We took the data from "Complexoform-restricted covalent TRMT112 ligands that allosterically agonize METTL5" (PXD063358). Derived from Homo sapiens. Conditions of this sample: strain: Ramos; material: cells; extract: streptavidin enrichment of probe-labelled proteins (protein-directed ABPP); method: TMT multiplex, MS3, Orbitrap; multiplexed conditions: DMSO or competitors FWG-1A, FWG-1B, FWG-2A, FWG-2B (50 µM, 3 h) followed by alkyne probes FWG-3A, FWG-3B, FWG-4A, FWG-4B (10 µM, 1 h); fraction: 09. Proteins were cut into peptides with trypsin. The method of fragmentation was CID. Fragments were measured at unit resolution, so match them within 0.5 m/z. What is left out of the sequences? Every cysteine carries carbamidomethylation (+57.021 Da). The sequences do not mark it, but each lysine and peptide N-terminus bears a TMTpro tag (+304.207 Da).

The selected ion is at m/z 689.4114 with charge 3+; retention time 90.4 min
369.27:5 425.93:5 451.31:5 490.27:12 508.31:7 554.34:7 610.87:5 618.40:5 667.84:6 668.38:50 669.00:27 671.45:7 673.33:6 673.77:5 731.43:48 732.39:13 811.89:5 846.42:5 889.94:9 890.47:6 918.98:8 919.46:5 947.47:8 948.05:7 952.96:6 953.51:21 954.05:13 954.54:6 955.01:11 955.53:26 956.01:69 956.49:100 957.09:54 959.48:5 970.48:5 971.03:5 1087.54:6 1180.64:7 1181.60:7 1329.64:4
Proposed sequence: KLEQLDWTVGLR (near certain)
Modifications: only the fixed ones; Formula: C82[13C]14H158N20[15N]4O25; Precursor error: -2.8 ppm; Share of listed intensity explained: 29%
Fragment assignments:
369.27 5 b(1)++
425.93 5 b(2)++
451.31 5 ?
490.27 12 b(3)++
508.31 7 ?
554.34 7 b(4)++
610.87 5 b(5)++
618.40 5 ?
667.84 6 ?
668.38 50 b(6)++
669.00 27 ?
671.45 7 ?
673.33 6 ?
673.77 5 ?
731.43 48 y(6)
732.39 13 y(6) 13C
811.89 5 b(8)++
846.42 5 y(7)
889.94 9 b(10)++
890.47 6 ?
918.98 8 ?
919.46 5 ?
947.47 8 ?
948.05 7 ?
952.96 6 ?
953.51 21 ?
954.05 13 ?
954.54 6 ?
955.01 11 ?
955.53 26 ?
956.01 69 ?
956.49 100 ?
957.09 54 ?
959.48 5 y(8)
970.48 5 ?
971.03 5 ?
1087.54 6 y(9)
1180.64 7 ?
1181.60 7 ?
1329.64 4 y(11)